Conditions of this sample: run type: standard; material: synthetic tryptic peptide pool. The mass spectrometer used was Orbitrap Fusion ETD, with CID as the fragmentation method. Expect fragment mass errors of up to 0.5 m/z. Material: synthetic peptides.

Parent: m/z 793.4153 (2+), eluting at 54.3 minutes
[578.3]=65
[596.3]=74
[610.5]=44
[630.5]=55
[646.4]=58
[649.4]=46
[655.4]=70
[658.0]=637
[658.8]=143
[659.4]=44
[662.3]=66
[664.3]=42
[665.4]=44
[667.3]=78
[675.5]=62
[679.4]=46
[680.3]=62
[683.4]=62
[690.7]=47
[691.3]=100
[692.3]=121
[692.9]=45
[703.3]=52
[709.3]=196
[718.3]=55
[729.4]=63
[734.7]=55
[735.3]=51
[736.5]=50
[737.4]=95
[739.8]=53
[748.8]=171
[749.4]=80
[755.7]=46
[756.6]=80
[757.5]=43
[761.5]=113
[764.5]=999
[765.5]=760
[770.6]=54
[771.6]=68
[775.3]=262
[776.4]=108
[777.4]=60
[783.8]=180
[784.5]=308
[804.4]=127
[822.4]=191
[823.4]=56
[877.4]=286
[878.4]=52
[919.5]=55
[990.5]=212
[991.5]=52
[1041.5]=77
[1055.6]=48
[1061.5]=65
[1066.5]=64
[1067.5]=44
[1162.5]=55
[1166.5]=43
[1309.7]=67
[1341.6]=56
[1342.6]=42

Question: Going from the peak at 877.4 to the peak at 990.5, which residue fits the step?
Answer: The difference is 113.1, which corresponds to leucine or isoleucine (L/I), residue mass 113.1.

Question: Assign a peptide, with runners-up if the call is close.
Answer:
  YLFTALLPHDPDLA (near certain, 99%)

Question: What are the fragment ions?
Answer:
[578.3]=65 [b5-H2O]
[596.3]=74 [b5]
[610.5]=44 [unassigned]
[630.5]=55 [unassigned]
[646.4]=58 [unassigned]
[649.4]=46 [y6-H2O]
[655.4]=70 [unassigned]
[658.0]=637 [unassigned]
[658.8]=143 [unassigned]
[659.4]=44 [unassigned]
[662.3]=66 [unassigned]
[664.3]=42 [unassigned]
[665.4]=44 [unassigned]
[667.3]=78 [y6]
[675.5]=62 [unassigned]
[679.4]=46 [unassigned]
[680.3]=62 [unassigned]
[683.4]=62 [unassigned]
[690.7]=47 [unassigned]
[691.3]=100 [b6-H2O]
[692.3]=121 [b12^2+ or b6-NH3]
[692.9]=45 [unassigned]
[703.3]=52 [unassigned]
[709.3]=196 [b6]
[718.3]=55 [unassigned]
[729.4]=63 [unassigned]
[734.7]=55 [unassigned]
[735.3]=51 [unassigned]
[736.5]=50 [unassigned]
[737.4]=95 [unassigned]
[739.8]=53 [unassigned]
[748.8]=171 [b13^2+]
[749.4]=80 [unassigned]
[755.7]=46 [unassigned]
[756.6]=80 [unassigned]
[757.5]=43 [unassigned]
[761.5]=113 [unassigned]
[764.5]=999 [y7]
[765.5]=760 [unassigned]
[770.6]=54 [unassigned]
[771.6]=68 [unassigned]
[775.3]=262 [unassigned]
[776.4]=108 [unassigned]
[777.4]=60 [unassigned]
[783.8]=180 [unassigned]
[784.5]=308 [prec-H2O^2+]
[804.4]=127 [b7-H2O]
[822.4]=191 [b7]
[823.4]=56 [b7 iso1]
[877.4]=286 [y8]
[878.4]=52 [y8 iso1]
[919.5]=55 [b8]
[990.5]=212 [y9]
[991.5]=52 [y9 iso1]
[1041.5]=77 [unassigned]
[1055.6]=48 [unassigned]
[1061.5]=65 [y10]
[1066.5]=64 [unassigned]
[1067.5]=44 [unassigned]
[1162.5]=55 [y11]
[1166.5]=43 [unassigned]
[1309.7]=67 [y12]
[1341.6]=56 [unassigned]
[1342.6]=42 [unassigned]